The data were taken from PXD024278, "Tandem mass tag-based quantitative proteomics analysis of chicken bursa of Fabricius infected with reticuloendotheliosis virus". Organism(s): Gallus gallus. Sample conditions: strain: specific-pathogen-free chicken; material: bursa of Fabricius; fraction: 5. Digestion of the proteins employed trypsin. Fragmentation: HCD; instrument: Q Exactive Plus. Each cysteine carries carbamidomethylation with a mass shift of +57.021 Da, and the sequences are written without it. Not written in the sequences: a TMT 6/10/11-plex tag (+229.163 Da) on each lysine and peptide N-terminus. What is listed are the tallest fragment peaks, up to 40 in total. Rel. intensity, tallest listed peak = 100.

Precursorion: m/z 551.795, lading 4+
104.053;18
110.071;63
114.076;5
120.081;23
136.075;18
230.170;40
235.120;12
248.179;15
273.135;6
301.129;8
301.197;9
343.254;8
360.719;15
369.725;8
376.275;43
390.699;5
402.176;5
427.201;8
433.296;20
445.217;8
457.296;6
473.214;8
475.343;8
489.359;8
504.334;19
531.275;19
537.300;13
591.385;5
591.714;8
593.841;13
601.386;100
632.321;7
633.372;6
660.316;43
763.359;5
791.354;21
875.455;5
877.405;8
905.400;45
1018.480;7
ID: WDEMNIIATYHPAGK
Probability: 0.99
Chemical formula: C95[13C]8H156N22[15N]2O27S
Calculated mass: 2203.1502 Da
Taxon: Gallus gallus
Residues the ladder does not order: W1-D2, A8-Y10
Explained peaks:
ion	m/z
Imm-M	104.05
Imm-H	110.07
Imm-Y	136.08
whole tag	230.17
internal HP	235.12
internal YH-CO	273.14
internal YH	301.13
y4++	301.20
y5++	369.73
y1+	376.28
internal TYH	402.18
y2+	433.30
internal ATYH	473.21
y3+	504.33
b2+	531.28
y8++	537.30
y9++	593.84
y4+	601.39
a3+	632.32
b3+	660.32
a4+	763.36
b4+	791.35
a5+	877.41
b5+	905.40
b6+	1018.48